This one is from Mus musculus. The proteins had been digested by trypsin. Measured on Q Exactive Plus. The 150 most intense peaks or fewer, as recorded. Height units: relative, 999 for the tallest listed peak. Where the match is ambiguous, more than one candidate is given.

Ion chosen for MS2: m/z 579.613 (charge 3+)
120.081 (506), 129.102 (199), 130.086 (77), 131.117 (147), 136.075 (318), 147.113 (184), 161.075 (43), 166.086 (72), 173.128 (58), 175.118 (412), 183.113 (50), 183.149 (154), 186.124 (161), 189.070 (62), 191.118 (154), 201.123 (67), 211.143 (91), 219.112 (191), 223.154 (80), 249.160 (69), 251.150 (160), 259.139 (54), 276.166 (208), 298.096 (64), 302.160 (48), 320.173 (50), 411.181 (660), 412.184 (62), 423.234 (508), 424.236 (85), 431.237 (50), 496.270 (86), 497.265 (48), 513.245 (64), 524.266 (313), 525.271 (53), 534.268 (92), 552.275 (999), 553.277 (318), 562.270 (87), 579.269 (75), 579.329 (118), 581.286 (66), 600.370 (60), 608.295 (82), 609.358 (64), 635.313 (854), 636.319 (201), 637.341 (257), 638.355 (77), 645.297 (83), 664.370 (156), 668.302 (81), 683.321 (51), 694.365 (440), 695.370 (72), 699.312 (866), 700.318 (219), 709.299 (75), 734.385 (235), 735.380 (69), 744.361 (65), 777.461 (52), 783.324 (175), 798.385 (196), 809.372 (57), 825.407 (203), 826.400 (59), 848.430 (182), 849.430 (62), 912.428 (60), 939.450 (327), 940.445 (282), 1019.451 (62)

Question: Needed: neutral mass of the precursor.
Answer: Applying (m/z − 1.00728) × 3 yields 1735.817 Da.

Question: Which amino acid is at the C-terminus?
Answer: R, that is, arginine.

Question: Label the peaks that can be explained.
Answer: y1 +R = 175.12, y2 +T = 276.17, y3 +F = 423.23, y4 +E = 552.28, y5 +M(+15.99) = 699.31, y6 +V = 798.39, y7 +N = 912.43, b3 +LC(+57.02)H = 411.18, b4 +L = 524.27, b5 +L = 637.34, b6 +G = 694.37, b7 +M = 825.41, b8 +N = 939.45, y2-NH3 = 259.14, y4-H2O = 534.27, y5-CH4SO = 635.31, y6-CH4SO = 734.39, a4 = 496.27, internal GM-CO = 161.08, internal GM = 189.07, internal HL-CO = 223.15, internal HL = 251.15, internal C(+57.02)H = 298.10, Imm-F = 120.08, b3 iso1 = 412.18, y3 iso1 = 424.24, b4 iso1 = 525.27, y4 iso1 = 553.28, y5-CH4SO iso1 = 636.32, b6 iso1 = 695.37, y5 iso1 = 700.32, b8 iso1 = 940.45

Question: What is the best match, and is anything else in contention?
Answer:
- LC(+57.02)HLLGMNVM(+15.99)EFTR	0.99